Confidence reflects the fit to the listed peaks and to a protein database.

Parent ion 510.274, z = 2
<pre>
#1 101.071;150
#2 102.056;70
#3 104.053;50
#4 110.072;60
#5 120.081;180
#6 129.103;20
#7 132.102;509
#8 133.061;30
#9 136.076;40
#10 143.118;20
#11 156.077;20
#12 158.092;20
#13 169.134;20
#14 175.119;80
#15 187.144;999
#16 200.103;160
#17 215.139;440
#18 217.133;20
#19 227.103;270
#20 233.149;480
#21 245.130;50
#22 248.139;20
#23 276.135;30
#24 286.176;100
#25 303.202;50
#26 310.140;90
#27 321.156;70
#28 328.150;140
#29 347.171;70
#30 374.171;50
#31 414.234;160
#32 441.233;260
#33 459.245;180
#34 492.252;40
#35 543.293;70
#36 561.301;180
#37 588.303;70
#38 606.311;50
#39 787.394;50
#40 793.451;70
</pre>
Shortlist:
  TLAQFPETL (confidence 0.99)
Mods: none
Elemental formula: C47H74N10O15
Calculated monoisotopic mass: 1018.5335 Da
Share of listed intensity explained: 89%
Bond coverage: 6 of 8
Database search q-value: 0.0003
Order not fixed by the main ion series: T1-L2, P6-E7
Annotation: Q immonium = 101.071, E immonium = 102.056, F immonium = 120.081, y1 = 132.102, a2 = 187.144, int(AQ) = 200.103, b2 = 215.139, int(FP-28) = 217.133, int(PE) = 227.103, y2 = 233.149, int(FP) = 245.130, int(QF-28) = 248.139, int(QF) = 276.135, b3 = 286.176, int(PET-18) = 310.140, int(PET) = 328.150, int(AQF) = 347.171, int(FPE) = 374.171, b4 = 414.234, y4-18 = 441.233, y4 = 459.245, b5-18 = 543.293, b5 = 561.301, y5-18 = 588.303, y5 = 606.311, b7 = 787.394

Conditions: Sample species: Mus musculus. Enzyme: trypsin. The instrument was Q Exactive.